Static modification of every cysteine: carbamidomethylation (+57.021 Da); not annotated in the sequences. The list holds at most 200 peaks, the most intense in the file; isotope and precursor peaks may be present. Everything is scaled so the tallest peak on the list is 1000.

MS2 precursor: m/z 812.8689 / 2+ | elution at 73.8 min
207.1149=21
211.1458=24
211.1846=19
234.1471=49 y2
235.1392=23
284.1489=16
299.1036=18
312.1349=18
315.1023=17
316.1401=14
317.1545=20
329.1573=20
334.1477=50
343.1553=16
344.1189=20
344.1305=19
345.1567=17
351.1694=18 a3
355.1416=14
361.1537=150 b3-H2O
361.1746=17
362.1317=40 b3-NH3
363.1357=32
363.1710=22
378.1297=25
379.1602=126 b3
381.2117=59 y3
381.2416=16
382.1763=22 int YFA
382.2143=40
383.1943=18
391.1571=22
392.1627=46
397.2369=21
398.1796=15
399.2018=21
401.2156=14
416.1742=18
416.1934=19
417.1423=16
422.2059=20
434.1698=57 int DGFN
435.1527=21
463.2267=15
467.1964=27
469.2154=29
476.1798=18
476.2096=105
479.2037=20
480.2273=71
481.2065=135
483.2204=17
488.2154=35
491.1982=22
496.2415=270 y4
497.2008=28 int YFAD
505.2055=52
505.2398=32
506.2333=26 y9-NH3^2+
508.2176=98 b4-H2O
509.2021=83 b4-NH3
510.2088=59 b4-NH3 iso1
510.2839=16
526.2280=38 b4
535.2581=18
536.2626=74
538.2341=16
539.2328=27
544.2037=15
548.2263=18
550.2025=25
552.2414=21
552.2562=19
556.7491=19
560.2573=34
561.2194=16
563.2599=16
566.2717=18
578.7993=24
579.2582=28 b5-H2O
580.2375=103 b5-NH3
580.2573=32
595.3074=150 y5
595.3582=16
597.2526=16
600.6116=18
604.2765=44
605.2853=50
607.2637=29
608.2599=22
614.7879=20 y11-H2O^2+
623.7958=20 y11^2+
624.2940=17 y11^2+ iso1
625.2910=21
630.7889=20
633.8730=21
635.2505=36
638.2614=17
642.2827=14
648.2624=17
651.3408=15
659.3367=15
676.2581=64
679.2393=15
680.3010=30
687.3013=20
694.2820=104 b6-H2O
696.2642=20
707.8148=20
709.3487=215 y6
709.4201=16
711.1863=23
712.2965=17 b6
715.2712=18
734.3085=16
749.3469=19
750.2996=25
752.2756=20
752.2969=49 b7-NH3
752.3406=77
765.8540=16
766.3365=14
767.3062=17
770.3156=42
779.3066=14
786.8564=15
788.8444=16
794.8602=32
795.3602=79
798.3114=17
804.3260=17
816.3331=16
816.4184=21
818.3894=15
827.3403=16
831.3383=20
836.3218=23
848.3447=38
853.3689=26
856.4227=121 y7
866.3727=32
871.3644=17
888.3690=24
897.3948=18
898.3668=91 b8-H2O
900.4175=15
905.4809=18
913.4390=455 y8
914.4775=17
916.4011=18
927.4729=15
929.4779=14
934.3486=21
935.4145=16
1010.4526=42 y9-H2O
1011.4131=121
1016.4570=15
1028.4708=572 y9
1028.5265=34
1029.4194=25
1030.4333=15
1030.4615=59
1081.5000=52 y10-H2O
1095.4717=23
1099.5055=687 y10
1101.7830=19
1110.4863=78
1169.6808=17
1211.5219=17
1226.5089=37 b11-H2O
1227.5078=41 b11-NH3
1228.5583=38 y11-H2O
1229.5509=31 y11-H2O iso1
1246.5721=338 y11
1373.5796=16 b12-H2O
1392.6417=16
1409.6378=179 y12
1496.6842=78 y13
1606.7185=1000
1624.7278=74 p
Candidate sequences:
  QSYFADGFNVDFSK, 0.99
Calculated mass: 1623.7205 Da | Explained intensity: 50% | Backbone bonds with an ion: 12 of 13 | From protein: Thyroxine-binding globulin (A0A8D0AXP2) | Residues: 137-150 | Stretches of unproven order: S13-K14

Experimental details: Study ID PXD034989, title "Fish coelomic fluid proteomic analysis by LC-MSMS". enzyme=trypsin. Note that the instrument was timsTOF Pro.